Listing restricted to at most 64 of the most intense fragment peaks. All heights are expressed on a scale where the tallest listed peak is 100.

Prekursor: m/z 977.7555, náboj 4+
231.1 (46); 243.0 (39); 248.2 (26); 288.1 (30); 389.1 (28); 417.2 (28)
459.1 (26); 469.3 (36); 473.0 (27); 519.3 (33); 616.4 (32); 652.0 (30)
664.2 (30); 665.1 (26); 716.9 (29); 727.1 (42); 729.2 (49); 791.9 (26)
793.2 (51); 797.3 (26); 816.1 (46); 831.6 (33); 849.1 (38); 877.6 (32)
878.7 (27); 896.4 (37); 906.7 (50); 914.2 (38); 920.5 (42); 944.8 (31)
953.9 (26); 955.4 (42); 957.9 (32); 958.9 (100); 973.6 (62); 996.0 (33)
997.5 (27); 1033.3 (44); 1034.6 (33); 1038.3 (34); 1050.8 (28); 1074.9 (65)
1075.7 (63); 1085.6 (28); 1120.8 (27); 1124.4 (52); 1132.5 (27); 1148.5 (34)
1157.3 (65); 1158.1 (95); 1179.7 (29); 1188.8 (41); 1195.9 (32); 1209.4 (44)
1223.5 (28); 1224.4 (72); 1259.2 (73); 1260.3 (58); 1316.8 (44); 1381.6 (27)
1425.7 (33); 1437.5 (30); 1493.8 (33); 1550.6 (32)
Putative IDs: {"QFEM(+15.99)EELILELAAQVLEDKGVGFGLVDSEKDAAVAK": 0.90}
Elemental formula: C173H279N41O59S | Calculated mass: 3906.9813 Da | Precursor error: +3.0 ppm | Share of listed intensity explained: 29% | Backbone bonds with an ion: 14 of 35 | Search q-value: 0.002 | Protein match: Calsequestrin-1 (CASQ1, P31415) | Protein's organism: Homo sapiens
Annotated peaks:
a2	248.2
y5	459.1
y13^2	652.0
y21^3	716.9
y8	831.6
y26^3	877.6
y18^2	896.4
y27^3	920.5
y19^2	953.9
prec-H2O^4	973.6
y29^3	996.0
y10	1033.3
b18-H2O^2	1050.8
y21^2	1074.9
y22^2	1124.4
y11	1132.5
y24^2	1223.5
y25^2	1259.2
y29^2	1493.8

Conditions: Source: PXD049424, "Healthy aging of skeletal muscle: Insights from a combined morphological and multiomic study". The biological material was derived from Homo sapiens. Sample details: material: skeletal muscle biopsy; clinical group: healthy (no neuromuscular disorder); extract: whole tissue protein lysate, tryptic digest. Proteins were cut into peptides with trypsin. Spectra from Orbitrap Fusion Lumos, fragmentation method HCD. Fragments were measured at unit resolution, so match them within 0.5 m/z.